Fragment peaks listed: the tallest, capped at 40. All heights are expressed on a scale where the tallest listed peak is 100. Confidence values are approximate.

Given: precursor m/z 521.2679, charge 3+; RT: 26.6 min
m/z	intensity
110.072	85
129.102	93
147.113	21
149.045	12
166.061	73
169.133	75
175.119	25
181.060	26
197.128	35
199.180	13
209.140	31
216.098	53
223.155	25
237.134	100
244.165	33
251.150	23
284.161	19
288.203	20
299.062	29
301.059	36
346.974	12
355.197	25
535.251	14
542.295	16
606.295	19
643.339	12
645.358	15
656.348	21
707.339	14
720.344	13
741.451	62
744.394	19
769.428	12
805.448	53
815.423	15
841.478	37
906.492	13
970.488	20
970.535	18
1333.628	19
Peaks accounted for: 147.11 (y1) | 244.17 (y2) | 535.25 (y5) | 606.30 (y6) | 707.34 (y7) | 216.10 (b2) | 129.10 (y1-H2O) | 542.30 (y6-CH4SO) | 643.34 (y7-CH4SO) | 815.42 (y9-CH4SO)
Shortlist:
#1 SQPVSAIATTAM[+15.9949]GSPK - 0.90
Modified residues: oxidation on M12
Elemental formula: C65H112N18O24S
Error: +0.1 ppm
Bond coverage: 6 of 15
Taxon: Canis lupus

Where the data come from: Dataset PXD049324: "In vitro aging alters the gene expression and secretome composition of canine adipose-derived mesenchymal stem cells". This sample is of Canis lupus familiaris origin. The study asks how in vitro aging (serial passaging) of canine adipose-derived mesenchymal stem cells changes their gene expression and secretome. Conditioned serum-free medium was collected from cells of six donors at passages 3 and 6 and analysed by LC-MS/MS proteomics. The sample: strain: adipose-derived mesenchymal stem cells; material: secretome (conditioned culture medium); health: healthy donor; medium: serum-free DMEM low glucose, 48 h; extract: TCA/deoxycholate protein precipitation, trypsin digest. Proteolytic enzyme: trypsin. MS used: Q Exactive Plus.